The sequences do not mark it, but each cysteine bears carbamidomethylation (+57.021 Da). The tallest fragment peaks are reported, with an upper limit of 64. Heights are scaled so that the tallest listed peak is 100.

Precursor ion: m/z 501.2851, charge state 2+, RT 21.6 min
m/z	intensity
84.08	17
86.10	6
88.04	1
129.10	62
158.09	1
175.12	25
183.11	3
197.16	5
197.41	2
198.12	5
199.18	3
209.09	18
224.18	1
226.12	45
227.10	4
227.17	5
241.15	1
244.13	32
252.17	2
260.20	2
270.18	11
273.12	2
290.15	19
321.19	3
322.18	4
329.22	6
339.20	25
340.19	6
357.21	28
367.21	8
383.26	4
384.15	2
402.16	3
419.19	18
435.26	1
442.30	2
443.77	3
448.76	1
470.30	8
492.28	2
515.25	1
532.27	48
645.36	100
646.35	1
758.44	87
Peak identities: 84.08 is imm. K-NH3 | 86.10 is imm. L/I | 88.04 is a1 | 158.09 is y1-NH3 | 175.12 is y1 | 199.18 is internal LL-CO | 226.12 is b2-H2O | 227.10 is b2-NH3 | 227.17 is internal LL | 244.13 is b2 | 273.12 is y2-NH3 | 290.15 is y2 | 329.22 is a3 | 339.20 is b3-H2O | 340.19 is b3-NH3 | 357.21 is b3 | 402.16 is y3-NH3 | 419.19 is y3 | 435.26 is y7-NH3++ | 442.30 is a4 | 443.77 is y7++ | 470.30 is b4 | 492.28 is precursor-H2O++ | 515.25 is y4-NH3 | 532.27 is y4 | 645.36 is y5 | 758.44 is y6
Top hit: DKLLIEDR
Confidence: 99%
Not ruled out: -
Modified residues: none
Chemical formula: C43H76N12O15
Calculated mass: 1000.5553 Da
Mass error: +0.3 ppm
Share of listed intensity explained: 79%
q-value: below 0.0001
Stretches of unproven order: none

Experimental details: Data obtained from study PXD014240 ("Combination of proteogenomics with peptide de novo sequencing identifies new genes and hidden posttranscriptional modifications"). The sample is from Sordaria macrospora. Conditions of this sample: strain: R19027 (wild type); genotype: wild type; genome: PRJNA391581; material: mycelium; time: 7 days; medium: BMM liquid medium; method: trypsin digestion, pH 8. Digestion enzyme: trypsin.